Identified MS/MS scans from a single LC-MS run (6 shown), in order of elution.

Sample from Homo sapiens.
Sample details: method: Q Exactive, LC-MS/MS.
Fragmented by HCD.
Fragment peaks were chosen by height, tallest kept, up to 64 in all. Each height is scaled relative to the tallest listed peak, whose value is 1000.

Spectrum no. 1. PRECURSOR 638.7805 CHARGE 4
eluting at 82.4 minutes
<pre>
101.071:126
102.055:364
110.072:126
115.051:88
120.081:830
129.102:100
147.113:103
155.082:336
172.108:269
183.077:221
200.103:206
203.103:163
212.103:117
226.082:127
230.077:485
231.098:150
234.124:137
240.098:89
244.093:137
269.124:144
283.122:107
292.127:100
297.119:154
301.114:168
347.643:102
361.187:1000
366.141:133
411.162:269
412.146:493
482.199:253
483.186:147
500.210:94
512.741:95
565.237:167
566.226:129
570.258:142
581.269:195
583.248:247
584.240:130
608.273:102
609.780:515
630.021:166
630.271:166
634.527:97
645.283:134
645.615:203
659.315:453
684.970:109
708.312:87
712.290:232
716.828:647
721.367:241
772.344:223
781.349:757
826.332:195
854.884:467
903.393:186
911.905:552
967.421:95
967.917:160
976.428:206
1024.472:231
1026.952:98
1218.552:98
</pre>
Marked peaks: y1 +K (147.113), y6 (721.367), y6²⁺ (361.187), y9 +STD (1024.472), y9²⁺ (512.741), y10²⁺ +H (581.269), y11 +G (1218.552), y11²⁺ (609.780), y12²⁺ +V (659.315), y13²⁺ +D (716.828), y14²⁺ +E (781.349), y15²⁺ +F (854.884), y15³⁺ (570.258), y16²⁺ +N (911.905), y16³⁺ (608.273), y17²⁺ +E (976.428), y18²⁺ +T (1026.952), y18³⁺ (684.970), b2 +QA (200.103), b6 (500.210), y1-H2O (129.102), y13-NH3²⁺ (708.312), y14-H2O²⁺ (772.344), y16-NH3²⁺ (903.393), y17-H2O²⁺ (967.421), y17-NH3²⁺ (967.917), b2-NH3 (183.077), b3-NH3 (240.098), b4-NH3 (297.119), b5-H2O (411.162), b5-NH3 (412.146), b6-H2O (482.199), b6-NH3 (483.186), b7-H2O (583.248), b8-H2O (712.290), b9-H2O (826.332), a1 (101.071), a2 (172.108), parent-NH3⁴⁺ (634.527), int GG (115.051), int TE-CO (203.103), int EN-H2O (226.082), int GGD (230.077), int TE (231.098), int EN (244.093), int AGGD (301.114), immonium E (102.055), immonium H (110.072), immonium F (120.081)
Top hit: QAGGDATENFEDVGHSTDAREMSK [99%]
Formula: C102H158N32O43S
Protein's organism: Homo sapiens

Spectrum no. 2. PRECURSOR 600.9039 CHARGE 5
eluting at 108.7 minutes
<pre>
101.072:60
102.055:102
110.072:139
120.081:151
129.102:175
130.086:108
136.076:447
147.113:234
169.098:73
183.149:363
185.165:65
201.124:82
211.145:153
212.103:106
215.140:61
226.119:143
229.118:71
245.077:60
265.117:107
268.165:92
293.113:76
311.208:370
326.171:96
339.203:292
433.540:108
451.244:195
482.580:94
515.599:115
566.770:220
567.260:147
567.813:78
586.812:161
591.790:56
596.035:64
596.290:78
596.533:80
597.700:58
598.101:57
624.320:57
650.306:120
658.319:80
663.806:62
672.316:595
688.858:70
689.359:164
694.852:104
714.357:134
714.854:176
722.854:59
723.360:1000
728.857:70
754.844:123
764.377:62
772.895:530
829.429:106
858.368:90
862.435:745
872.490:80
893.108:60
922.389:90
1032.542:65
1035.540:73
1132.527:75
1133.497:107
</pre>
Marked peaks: y1 +K (147.113), y8 (872.490), y10²⁺ +HY (586.812), y12²⁺ +SE (694.852), y13²⁺ +G (723.360), y13³⁺ (482.580), y14²⁺ +V (772.895), y14³⁺ (515.599), y15²⁺ +I (829.429), b2 +PL (211.145), b3 +D (326.171), b10 (1132.527), b10²⁺ (566.770), b12²⁺ +PN (672.316), b13²⁺ +I (728.857), y1-H2O (129.102), y1-NH3 (130.086), y13-H2O²⁺ (714.357), y13-NH3²⁺ (714.854), y14-NH3²⁺ (764.377), b12-NH3²⁺ (663.806), a2 (183.149), int LD-CO (201.124), int PN (212.103), int LD (229.118), immonium Q (101.072), immonium E (102.055), immonium H (110.072), immonium Y (136.076)
Top hit: PLDSTSRIM(ox)DPNIVGSEHYDVARGVQK [90%]
Formula: C127H206N38O44S
Protein's organism: Homo sapiens

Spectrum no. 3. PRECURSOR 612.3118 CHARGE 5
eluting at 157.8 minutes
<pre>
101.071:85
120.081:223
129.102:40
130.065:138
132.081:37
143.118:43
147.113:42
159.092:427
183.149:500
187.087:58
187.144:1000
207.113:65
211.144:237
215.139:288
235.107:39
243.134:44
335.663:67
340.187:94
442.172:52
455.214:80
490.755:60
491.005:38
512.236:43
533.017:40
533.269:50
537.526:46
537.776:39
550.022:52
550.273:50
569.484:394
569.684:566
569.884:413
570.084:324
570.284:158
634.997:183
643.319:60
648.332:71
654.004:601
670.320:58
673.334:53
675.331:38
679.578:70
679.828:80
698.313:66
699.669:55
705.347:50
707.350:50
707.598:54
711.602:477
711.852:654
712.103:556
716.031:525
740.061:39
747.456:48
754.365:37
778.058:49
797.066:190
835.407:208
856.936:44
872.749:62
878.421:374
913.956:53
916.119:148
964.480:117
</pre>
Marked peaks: y1 +K (147.113), y6 (747.456), y17³⁺ (634.997), y18³⁺ +G (654.004), y19³⁺ +W (716.031), y20³⁺ +W (778.058), y21³⁺ +G (797.066), y22³⁺ +D (835.407), y23³⁺ +E (878.421), y24³⁺ +L (916.119), y25⁵⁺ +P (569.484), b2 +TL (215.139), y1-H2O (129.102), a2 (187.144), int PLE (340.187), int PLED (455.214), int PLEDG (512.236), int PLEDGW (698.313), immonium F (120.081), immonium W (159.092), y25⁵⁺+i (569.684), y25⁵⁺+2i (569.884), y25⁵⁺+3i (570.084)
Top hit: TLPLEDGWWGPGTRSAAREDDSIRPFK [90%]
Formula: C136H205N39O42
Protein's organism: Homo sapiens

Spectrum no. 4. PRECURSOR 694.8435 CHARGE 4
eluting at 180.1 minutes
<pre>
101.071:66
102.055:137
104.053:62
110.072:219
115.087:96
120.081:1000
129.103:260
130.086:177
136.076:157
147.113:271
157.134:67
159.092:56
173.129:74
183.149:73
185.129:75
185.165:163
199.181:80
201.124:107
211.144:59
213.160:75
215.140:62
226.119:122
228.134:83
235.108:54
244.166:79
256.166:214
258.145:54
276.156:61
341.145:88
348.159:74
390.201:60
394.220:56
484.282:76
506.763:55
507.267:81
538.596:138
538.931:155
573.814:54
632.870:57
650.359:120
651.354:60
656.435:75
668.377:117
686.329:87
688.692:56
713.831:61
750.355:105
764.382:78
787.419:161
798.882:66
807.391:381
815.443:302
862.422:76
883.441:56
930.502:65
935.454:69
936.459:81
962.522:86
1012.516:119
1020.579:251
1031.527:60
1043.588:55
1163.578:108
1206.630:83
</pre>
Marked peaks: y1 +K (147.113), y2 +E (276.156), y3 +N (390.201), y5 +FL (650.359), y6 +H (787.419), y8 +PQ (1012.516), y8²⁺ (506.763), y13²⁺ (807.391), y13³⁺ (538.596), b2 +VL (213.160), b4 +RD (484.282), b6 +PS (668.377), b7 +F (815.443), b8 +F (962.522), b10 +SN (1163.578), y1-H2O (129.103), y1-NH3 (130.086), y2-H2O (258.145), y12-NH3²⁺ (750.355), y13-NH3²⁺ (798.882), b6-NH3 (651.354), b9-H2O (1031.527), b12-NH3²⁺ (686.329), a2 (185.165), int PQ (226.119), int LN (228.134), int SF (235.108), int PQD (341.145), immonium Q (101.071), immonium E (102.055), immonium H (110.072), immonium F (120.081), y13³⁺+i (538.931)
Top hit: VLRDPSFFSNPQDFNPQHFLNEK [99%]
Formula: C127H182N34O37
Protein's organism: Homo sapiens

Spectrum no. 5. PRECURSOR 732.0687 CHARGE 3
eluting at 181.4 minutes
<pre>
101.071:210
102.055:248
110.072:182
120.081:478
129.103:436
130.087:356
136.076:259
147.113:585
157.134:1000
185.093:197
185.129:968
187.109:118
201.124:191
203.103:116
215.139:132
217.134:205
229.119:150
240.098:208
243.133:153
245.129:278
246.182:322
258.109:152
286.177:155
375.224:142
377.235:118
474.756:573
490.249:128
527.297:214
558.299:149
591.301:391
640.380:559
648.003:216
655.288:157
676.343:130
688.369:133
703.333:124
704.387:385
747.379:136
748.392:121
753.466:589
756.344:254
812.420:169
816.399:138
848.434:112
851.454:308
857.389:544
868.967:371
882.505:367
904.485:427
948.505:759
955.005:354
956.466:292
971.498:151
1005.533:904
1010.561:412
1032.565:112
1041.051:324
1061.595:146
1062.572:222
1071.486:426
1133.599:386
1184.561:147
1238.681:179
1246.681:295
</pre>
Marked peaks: y1 +K (147.113), y2 +V (246.182), y3 +E (375.224), y4 +D (490.249), y5 +T (591.301), y6 +I (704.387), y7 +F (851.454), y8 +P (948.505), y8²⁺ (474.756), y9 +L (1061.595), y12²⁺ +RYD (748.392), y13²⁺ +Q (812.420), y14²⁺ +L (868.967), y15²⁺ +A (904.485), y16²⁺ +T (955.005), y17²⁺ +T (1005.533), y18²⁺ +A (1041.051), b2 +LA (185.129), b3 +T (286.177), b10 (1133.599), b11 +L (1246.681), y1-H2O (129.103), y1-NH3 (130.087), b10-H2O²⁺ (558.299), a2 (157.134), int TT-H2O (185.093), int DL-CO (201.124), int TT (203.103), int IT (215.139), int PF-CO (217.134), int DL (229.119), int PF (245.129), int PFITDE (703.333), immonium Q (101.071), immonium E (102.055), immonium F (120.081), immonium Y (136.076)
Top hit: LATTALQRYDLPFITDEVK [90%]
Formula: C100H160N24O31
Protein's organism: Homo sapiens

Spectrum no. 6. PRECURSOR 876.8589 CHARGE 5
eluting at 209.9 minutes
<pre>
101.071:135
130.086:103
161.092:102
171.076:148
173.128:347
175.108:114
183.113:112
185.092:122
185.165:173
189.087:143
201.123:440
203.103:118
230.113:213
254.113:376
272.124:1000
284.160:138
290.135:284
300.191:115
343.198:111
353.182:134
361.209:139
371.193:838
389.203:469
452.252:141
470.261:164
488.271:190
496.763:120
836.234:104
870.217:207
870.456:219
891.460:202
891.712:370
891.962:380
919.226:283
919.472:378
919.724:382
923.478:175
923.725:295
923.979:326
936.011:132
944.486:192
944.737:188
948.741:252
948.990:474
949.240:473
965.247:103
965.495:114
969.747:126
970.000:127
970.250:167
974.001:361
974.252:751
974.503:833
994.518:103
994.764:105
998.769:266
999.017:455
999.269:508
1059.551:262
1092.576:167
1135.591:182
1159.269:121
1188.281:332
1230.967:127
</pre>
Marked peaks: y8²⁺ (496.763), y28³⁺ (1059.551), y29³⁺ +V (1092.576), y30³⁺ +E (1135.591), y31³⁺ +A (1159.269), y32³⁺ +S (1188.281), y33³⁺ +Q (1230.967), b2 +ST (189.087), b3 +T (290.135), b4 +V (389.203), b5 +V (488.271), b27³⁺ (944.486), y1-NH3 (130.086), y8-H2O (974.503), b2-H2O (171.076), b3-H2O (272.124), b4-H2O (371.193), b5-H2O (470.261), a2 (161.092), a4 (361.209), int TVV (300.191), immonium Q (101.071)
Top hit: STTVVTTQSAEVGAAETTLTELRRTVQSLEIDLDSM(ox)RNLK [90%]
Formula: C182H315N53O69S
Protein's organism: Homo sapiens